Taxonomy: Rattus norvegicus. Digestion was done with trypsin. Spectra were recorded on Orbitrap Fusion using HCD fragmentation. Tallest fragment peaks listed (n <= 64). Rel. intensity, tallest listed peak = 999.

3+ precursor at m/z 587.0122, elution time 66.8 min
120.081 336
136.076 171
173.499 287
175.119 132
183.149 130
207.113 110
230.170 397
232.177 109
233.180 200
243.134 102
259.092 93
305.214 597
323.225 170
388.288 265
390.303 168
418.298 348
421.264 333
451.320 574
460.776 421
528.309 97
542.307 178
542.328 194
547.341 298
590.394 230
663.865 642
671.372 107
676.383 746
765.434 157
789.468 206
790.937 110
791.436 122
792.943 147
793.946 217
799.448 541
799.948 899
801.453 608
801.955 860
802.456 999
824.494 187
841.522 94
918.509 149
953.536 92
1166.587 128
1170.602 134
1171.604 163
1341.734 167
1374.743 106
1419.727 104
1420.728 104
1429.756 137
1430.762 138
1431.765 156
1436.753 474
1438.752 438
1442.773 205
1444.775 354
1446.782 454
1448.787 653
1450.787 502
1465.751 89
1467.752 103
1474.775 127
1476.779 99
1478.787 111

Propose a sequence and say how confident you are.
(tmtpro)-LEEIESFRK(tmtpro) - near certain, 99%

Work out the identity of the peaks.
b3 = 676.383, tag ion = 305.214, y1 = 451.320, b1 = 418.298, immonium F = 120.081, y4++ = 421.264, b2 = 547.341, y2-NH3 = 590.394, b4 = 789.468, y6++ = 542.328, y4-NH3 = 824.494, a1 = 390.303, y8 = 1341.734, b5 = 918.509, y8++ = 671.372, y4 = 841.522, y5-NH3 = 953.536